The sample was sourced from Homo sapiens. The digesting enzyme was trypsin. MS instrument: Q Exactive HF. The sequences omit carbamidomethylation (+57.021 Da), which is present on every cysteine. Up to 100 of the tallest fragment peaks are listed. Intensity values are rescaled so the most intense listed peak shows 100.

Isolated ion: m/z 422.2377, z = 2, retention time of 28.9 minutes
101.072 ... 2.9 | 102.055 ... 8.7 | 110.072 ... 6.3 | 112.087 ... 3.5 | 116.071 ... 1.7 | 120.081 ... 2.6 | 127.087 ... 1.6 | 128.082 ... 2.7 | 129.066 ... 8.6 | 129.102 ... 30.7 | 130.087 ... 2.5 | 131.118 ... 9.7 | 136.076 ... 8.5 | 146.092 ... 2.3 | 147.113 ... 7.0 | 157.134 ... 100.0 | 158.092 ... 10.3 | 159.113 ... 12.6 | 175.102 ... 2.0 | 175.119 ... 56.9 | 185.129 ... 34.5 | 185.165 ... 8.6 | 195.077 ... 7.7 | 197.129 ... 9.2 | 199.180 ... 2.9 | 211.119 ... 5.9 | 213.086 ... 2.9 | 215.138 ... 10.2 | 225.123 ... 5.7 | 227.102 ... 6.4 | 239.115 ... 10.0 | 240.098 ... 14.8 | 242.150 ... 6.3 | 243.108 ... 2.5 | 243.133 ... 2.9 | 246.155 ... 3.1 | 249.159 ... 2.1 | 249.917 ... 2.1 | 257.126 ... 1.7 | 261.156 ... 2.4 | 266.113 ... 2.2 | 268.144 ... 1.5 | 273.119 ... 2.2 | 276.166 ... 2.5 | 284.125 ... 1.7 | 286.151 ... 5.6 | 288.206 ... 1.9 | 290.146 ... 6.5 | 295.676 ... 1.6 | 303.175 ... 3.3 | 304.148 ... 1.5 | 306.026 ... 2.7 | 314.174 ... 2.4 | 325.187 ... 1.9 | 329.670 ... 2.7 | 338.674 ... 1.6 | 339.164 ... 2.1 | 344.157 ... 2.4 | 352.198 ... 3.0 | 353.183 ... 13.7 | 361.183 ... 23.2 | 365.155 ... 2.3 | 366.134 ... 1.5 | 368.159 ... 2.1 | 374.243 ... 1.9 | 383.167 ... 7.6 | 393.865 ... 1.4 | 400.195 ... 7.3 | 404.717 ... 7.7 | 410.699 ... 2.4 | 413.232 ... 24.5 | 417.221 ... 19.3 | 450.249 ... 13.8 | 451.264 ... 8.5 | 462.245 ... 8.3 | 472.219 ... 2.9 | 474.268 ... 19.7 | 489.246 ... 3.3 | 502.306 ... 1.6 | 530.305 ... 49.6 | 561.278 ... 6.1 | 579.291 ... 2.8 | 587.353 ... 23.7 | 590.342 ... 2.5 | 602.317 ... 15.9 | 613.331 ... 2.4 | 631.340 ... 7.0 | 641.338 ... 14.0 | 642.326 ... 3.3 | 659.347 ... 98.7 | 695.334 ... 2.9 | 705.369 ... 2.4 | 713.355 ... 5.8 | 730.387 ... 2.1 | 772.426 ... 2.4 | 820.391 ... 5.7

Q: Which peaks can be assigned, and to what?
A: 175.119 y1, 303.175 y2, 417.221 y3, 530.305 y4, 659.347 y5, 772.426 y6, 185.129 b2, 314.174 b3, 158.092 y1-17, 286.151 y2-17, 400.195 y3-17, 641.338 y5-18, 642.326 y5-17, 157.134 a2, 413.232 parent-18^2, 215.138 internal LE-28, 225.123 internal LE-18, 243.108 internal NQ, 243.133 internal LE, 101.072 immonium Q, 102.055 immonium E, 112.087 immonium R-17

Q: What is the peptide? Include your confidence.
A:
#1 ALELNQR - very strong, 99%

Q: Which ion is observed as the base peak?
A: For m/z 157.134, the assignment is a2: the first 2 residues (AL), charge 1+, minus CO.